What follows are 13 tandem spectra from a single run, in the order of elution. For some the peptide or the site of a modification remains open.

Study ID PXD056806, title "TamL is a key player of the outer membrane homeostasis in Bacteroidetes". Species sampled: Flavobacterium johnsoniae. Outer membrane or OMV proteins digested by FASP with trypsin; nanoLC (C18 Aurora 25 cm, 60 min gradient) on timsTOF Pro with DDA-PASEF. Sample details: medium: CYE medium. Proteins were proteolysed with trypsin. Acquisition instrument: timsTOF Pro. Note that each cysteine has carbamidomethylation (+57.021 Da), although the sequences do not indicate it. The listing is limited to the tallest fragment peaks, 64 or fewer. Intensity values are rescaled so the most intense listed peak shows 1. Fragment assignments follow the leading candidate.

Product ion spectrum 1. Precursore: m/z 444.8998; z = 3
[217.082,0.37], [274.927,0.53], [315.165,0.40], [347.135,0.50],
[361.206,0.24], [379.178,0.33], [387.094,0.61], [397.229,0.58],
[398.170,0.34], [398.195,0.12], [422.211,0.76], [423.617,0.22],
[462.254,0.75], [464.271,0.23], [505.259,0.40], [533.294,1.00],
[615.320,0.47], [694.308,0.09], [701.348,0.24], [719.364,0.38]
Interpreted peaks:
y5+: 533.294
y4+: 462.254
b3+: 315.165
y7-NH3+: 701.348
y3+: 361.206
Proposed sequence: AKDATQNAATDVK [high, 90%]
Error: +7.1 ppm | Backbone bonds with an ion: 4 of 12 | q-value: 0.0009 | Source protein: Late embryogenesis abundant protein (SAMN05444388_101126, A0A1M6RQP1) | Location: 64-76

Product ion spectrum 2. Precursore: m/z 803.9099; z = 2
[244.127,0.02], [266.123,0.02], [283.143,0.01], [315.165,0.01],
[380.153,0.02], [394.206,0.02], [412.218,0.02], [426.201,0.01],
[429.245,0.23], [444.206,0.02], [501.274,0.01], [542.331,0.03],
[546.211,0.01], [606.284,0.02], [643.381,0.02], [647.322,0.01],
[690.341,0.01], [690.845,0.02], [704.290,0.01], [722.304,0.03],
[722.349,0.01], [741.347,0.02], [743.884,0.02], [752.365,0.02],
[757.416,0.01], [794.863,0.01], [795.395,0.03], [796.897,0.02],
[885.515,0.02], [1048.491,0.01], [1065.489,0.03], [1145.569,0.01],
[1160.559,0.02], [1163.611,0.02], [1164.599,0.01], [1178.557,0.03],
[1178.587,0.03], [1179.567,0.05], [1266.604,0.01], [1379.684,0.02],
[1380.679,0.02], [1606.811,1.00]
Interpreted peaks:
precursor+: 1606.811
y4+: 429.245
b10+ iso1: 1179.567
b10+: 1178.557
b9+: 1065.489
b6+: 722.304
precursor-NH3++: 795.395
y5+: 542.331
y10+: 1163.611
y8+: 885.515
y4-NH3+: 412.218
b10-H2O+: 1160.559
y12+ iso1: 1380.679
y12+: 1379.684
b4+: 444.206
y12++ iso1: 690.845
y6+: 643.381
b4-H2O+: 426.201
b6-H2O+: 704.290
b13-NH3++: 722.349
y12++: 690.341
b3+: 315.165
y7+: 757.416
int. PNA: 283.143
Proposed sequence: NLSEYDKNTIPNAK [very high, 99%]
Error: +3.4 ppm | Backbone bonds with an ion: 8 of 13 | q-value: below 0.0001 | Source protein: 6,7-dimethyl-8-ribityllumazine synthase (ribH, A5FNH3) | Location: 7-20

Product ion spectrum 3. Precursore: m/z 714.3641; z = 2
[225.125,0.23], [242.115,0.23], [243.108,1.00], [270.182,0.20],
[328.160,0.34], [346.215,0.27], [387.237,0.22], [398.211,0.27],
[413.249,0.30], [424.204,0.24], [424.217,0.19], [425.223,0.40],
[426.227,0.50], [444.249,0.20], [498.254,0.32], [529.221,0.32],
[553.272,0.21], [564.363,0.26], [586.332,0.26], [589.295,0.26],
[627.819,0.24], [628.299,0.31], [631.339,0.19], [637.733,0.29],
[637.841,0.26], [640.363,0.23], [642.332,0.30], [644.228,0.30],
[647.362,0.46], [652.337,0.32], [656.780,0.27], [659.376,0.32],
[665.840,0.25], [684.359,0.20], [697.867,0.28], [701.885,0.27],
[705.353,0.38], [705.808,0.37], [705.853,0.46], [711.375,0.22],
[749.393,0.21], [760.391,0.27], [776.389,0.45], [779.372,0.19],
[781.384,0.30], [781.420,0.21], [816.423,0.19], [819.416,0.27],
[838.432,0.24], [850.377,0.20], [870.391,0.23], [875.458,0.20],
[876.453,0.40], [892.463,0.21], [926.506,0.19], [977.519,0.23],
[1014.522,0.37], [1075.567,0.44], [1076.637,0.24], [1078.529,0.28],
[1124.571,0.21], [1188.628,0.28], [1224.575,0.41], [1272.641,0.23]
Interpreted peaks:
precursor-NH3++: 705.853
b5+: 647.362
b6+: 776.389
b10+: 1224.575
y8-H2O+: 876.453
precursor-H2O++: 705.353
y6+: 652.337
y7+: 781.384
y5+: 553.272
b7+: 875.458
y4+: 424.217
Proposed sequence: RTEFLEVEGYGK [high, 90%]
Error: +3.1 ppm | Backbone bonds with an ion: 5 of 11 | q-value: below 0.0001

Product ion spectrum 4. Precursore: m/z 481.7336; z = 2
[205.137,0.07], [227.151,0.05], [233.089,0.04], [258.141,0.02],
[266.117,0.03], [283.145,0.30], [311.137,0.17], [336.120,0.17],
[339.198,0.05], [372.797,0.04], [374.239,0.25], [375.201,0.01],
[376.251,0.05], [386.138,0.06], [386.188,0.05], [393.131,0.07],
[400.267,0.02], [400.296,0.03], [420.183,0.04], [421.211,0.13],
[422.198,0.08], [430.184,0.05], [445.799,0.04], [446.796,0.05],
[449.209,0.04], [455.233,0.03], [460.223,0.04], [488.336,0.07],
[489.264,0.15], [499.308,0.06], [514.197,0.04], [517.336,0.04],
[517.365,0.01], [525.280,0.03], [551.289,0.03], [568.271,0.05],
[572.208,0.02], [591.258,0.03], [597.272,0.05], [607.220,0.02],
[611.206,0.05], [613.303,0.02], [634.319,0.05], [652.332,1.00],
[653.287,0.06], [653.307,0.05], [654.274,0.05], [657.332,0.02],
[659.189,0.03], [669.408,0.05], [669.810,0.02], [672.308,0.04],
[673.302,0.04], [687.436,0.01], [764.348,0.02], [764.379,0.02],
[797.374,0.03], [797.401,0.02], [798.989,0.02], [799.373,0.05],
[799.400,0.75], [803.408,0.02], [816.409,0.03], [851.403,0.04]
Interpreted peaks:
y6+: 652.332
y7+: 799.400
a2+: 283.145
y4+: 374.239
b2+: 311.137
int. YDG: 336.120
y5+: 489.264
y6-H2O+: 634.319
Proposed sequence: YFYDGLGK [very high, 99%]
Error: -2.0 ppm | Backbone bonds with an ion: 4 of 7 | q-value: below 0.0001

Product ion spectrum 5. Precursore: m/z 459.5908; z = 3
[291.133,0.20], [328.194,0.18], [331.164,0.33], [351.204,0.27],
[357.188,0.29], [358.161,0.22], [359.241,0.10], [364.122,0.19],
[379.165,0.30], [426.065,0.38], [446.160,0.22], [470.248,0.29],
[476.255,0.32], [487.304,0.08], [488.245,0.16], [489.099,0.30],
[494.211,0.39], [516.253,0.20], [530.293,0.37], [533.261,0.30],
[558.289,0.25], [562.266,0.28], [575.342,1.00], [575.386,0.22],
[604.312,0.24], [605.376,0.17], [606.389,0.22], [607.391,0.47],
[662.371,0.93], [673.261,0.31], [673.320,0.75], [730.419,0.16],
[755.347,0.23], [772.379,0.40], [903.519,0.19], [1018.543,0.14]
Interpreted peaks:
b6+: 673.320
b7+: 772.379
a5+: 530.293
b5+: 558.289
b7-NH3+: 755.347
y5+: 605.376
y3+: 359.241
Proposed sequence: KVESNDVFVAIR [high, 90%]
Error: +3.3 ppm | Backbone bonds with an ion: 4 of 11 | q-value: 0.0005 | Source protein: UDP-N-acetylmuramoyl-L-alanyl-D-glutamate--2,6-diaminopimelate ligase (murE, A0A1M5FUH5) | Location: 33-44
Probably mixed in: AKFEQLSDTLVK (3+), giving y5+ 575.342, b5+ 604.312, y6+ 662.371, y8+ 903.519

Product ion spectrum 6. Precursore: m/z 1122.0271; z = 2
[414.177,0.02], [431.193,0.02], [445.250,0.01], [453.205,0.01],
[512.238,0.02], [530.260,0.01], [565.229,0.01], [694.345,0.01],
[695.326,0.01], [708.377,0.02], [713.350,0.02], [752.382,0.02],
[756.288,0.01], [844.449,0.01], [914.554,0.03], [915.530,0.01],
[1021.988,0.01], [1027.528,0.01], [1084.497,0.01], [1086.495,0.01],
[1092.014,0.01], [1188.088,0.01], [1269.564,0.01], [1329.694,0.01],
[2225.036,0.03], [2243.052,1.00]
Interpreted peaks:
precursor+: 2243.052
b7-NH3+: 713.350
b4+: 431.193
b5-H2O+: 512.238
y6+: 752.382
b5+: 530.260
y11+: 1269.564
b10-H2O+: 1027.528
Proposed sequence: SNQTVSLIMADDSEYEQKGK [low, 60%]

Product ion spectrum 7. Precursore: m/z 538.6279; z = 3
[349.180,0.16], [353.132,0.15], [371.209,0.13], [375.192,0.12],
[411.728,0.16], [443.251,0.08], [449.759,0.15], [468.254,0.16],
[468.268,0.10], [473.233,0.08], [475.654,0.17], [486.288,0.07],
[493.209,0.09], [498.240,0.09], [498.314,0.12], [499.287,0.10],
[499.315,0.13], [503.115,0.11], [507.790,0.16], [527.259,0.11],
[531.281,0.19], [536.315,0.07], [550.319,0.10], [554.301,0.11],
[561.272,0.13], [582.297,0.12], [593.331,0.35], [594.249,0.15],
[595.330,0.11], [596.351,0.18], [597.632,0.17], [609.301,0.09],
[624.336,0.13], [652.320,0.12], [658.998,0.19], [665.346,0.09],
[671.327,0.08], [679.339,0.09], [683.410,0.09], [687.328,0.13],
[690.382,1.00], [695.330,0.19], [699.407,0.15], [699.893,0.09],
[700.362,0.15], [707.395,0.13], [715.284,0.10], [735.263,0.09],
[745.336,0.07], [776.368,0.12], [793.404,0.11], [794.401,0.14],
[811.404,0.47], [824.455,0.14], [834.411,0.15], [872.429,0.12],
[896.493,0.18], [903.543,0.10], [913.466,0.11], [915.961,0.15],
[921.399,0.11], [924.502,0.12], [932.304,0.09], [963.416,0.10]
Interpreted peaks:
y6+: 690.382
b7+: 811.404
y5+: 593.331
a8+: 896.493
y9++: 507.790
b4-H2O+: 468.254
b6++: 349.180
y12++: 699.407
b8+: 924.502
b5-H2O+: 582.297
b7-H2O+: 793.404
b6-H2O+: 679.339
Proposed sequence: ESLRNPNLPLDFAK [high, 90%]
Error: +2.8 ppm | Backbone bonds with an ion: 6 of 13 | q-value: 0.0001

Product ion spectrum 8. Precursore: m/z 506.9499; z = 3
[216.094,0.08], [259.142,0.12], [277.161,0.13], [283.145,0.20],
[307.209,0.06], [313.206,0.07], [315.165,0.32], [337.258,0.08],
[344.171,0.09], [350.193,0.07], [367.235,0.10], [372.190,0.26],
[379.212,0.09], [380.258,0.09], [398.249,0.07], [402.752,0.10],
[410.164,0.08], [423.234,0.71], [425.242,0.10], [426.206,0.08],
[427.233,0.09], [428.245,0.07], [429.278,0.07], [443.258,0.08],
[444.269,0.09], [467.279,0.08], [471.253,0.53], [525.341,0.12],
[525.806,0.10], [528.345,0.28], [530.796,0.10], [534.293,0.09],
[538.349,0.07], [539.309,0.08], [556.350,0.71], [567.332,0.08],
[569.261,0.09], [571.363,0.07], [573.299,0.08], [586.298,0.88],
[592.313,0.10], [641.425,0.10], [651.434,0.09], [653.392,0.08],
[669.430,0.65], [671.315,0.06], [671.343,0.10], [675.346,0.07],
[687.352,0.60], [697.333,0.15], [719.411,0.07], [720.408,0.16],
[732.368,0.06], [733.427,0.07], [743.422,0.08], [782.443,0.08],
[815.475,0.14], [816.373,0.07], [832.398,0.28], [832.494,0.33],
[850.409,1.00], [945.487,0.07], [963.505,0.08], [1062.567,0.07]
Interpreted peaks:
y6+: 850.409
y4+: 586.298
y3+: 423.234
b5+: 556.350
b6+: 669.430
y5+: 687.352
b7+: 832.494
int. TNV: 315.165
y6-H2O+: 832.398
b7-NH3+: 815.475
y2-NH3+: 259.142
y4-NH3+: 569.261
y5++: 344.171
b8++: 467.279
b5-NH3+: 539.309
y7+: 963.505
y8+: 1062.567
y7-H2O+: 945.487
Proposed sequence: LKTNVIYTYFTR [very high, 99%]
Error: +2.4 ppm | Backbone bonds with an ion: 6 of 11 | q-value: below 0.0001

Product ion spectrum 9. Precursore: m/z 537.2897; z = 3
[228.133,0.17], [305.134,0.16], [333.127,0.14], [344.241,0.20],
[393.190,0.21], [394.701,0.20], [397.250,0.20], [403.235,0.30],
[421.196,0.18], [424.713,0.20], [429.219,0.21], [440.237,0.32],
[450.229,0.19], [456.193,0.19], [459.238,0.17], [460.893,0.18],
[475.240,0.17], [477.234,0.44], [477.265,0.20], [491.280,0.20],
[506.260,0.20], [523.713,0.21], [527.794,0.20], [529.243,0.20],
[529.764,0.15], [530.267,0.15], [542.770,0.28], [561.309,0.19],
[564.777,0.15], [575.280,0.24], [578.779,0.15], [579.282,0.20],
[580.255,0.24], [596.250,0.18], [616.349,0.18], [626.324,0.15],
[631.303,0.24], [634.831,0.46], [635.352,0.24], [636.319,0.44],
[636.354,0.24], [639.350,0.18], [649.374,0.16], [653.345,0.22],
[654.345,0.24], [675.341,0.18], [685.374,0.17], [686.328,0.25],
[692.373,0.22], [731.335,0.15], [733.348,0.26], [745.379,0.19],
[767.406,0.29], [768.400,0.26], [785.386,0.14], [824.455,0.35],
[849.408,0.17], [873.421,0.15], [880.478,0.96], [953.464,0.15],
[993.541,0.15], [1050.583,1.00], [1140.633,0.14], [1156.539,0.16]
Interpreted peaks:
y9+: 1050.583
y7+: 880.478
y5-NH3+: 636.319
y3+: 440.237
y6+: 767.406
y5+: 653.345
y10++: 561.309
b2+: 228.133
y11-NH3++: 626.324
y8+: 993.541
Proposed sequence: NLNFAGIINNVQHR [very high, 99%]
Error: -0.7 ppm | Backbone bonds with an ion: 8 of 13 | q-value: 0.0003 | Source protein: DNA polymerase III subunit alpha (BKM63_07510, A0A1J7CME5) | Location: 1295-1308

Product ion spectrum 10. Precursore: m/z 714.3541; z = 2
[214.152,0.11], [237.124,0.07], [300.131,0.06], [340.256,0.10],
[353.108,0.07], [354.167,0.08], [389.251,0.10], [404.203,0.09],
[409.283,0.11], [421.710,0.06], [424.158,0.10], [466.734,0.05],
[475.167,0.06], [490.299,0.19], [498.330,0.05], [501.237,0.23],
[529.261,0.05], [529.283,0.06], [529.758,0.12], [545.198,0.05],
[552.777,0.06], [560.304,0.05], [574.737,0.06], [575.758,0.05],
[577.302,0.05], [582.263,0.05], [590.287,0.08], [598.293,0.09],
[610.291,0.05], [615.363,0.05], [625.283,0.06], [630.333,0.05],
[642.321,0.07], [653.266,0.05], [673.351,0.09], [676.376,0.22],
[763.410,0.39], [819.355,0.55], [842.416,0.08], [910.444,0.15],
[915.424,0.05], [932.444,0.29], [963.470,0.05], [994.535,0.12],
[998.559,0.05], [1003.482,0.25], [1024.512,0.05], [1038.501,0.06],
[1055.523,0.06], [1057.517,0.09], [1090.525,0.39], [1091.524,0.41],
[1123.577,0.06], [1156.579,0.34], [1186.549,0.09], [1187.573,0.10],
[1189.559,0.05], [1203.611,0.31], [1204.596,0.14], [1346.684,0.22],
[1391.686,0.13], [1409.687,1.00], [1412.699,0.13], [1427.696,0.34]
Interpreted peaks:
y6+: 763.410
precursor+: 1427.696
b4-NH3+: 501.237
y5+: 676.376
y4+: 490.299
y7+: 910.444
a2+: 214.152
y3+: 389.251
y9+: 1186.549
y8+: 1057.517
b3-NH3+: 354.167
y8++: 529.261
Proposed sequence: QIEFM[+15.9949]SWTTLR [very high, 99%]
Error: +1.5 ppm | Backbone bonds with an ion: 7 of 10 | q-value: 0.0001

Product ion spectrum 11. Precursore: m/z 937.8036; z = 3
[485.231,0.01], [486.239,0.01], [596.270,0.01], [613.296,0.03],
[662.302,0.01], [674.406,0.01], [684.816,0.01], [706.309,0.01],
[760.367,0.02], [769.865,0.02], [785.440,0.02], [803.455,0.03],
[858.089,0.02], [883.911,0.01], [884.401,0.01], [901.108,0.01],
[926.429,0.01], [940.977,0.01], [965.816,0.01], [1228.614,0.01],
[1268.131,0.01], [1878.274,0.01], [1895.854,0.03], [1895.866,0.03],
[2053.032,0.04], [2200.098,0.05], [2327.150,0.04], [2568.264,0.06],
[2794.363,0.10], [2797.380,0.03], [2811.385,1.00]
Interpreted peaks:
precursor+: 2811.385
y22+: 2327.150
b18+: 1895.854
y7+: 803.455
b5+: 613.296
b6+: 760.367
b14++: 769.865
y7-H2O+: 785.440
b16++: 884.401
b12++: 684.816
b4+: 485.231
b5-NH3+: 596.270
y6+: 674.406
Proposed sequence: IENQQFGDEHGLGLNDAGIESVEVIK [high, 90%]
Error: +5.9 ppm | Backbone bonds with an ion: 9 of 25 | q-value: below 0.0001

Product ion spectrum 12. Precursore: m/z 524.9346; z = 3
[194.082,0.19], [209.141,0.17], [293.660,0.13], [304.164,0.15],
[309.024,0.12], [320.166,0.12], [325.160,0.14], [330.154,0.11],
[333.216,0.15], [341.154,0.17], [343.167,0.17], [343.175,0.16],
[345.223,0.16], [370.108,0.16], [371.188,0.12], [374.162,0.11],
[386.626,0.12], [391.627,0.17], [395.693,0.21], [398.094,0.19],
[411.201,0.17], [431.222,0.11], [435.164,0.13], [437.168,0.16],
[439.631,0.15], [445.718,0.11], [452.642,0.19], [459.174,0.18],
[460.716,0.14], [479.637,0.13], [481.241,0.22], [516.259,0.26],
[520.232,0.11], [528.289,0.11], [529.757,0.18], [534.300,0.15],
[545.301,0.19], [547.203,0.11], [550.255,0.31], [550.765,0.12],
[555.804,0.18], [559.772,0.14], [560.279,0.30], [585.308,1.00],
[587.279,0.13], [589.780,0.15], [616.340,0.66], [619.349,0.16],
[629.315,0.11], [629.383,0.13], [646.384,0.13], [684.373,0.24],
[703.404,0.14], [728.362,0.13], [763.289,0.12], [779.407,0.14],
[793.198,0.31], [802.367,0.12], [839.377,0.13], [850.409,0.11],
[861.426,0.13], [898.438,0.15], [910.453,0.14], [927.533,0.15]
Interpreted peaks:
y6+: 616.340
b5+: 550.255
y5+: 545.301
y3+: 345.223
y7+: 779.407
y8+: 910.453
y11++: 629.315
Proposed sequence: ISDAYLMYAEAAVR [high, 90%]
Error: +10.5 ppm | Backbone bonds with an ion: 7 of 13 | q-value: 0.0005 | Source protein: RagB/SusD domain protein (Fjoh_1406, A5FK32) | Location: 416-429

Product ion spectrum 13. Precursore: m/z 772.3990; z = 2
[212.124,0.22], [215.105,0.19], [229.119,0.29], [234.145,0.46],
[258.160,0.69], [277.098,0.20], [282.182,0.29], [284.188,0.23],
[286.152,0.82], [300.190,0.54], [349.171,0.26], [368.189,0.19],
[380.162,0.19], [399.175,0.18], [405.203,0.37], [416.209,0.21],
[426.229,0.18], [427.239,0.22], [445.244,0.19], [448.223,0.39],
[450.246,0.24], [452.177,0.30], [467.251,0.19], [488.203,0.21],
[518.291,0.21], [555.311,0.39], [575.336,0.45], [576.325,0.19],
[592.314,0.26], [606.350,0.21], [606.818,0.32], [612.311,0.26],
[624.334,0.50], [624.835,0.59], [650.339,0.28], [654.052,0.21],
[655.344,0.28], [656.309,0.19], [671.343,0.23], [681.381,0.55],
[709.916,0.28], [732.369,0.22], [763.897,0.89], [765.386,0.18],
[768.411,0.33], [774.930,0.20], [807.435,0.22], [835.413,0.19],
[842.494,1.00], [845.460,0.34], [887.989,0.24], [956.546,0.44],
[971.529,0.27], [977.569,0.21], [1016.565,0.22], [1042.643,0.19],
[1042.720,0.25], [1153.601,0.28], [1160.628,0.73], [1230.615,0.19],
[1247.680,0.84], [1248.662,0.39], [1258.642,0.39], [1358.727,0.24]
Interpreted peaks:
precursor-NH3++: 763.897
b2+: 286.152
a2+: 258.160
y11+: 1258.642
y3+: 405.203
y7+: 845.460
y6+: 732.369
y4+: 518.291
Proposed sequence: WVENGLLDVLEEK [high, 90%]
Error: -6.2 ppm | Backbone bonds with an ion: 5 of 12 | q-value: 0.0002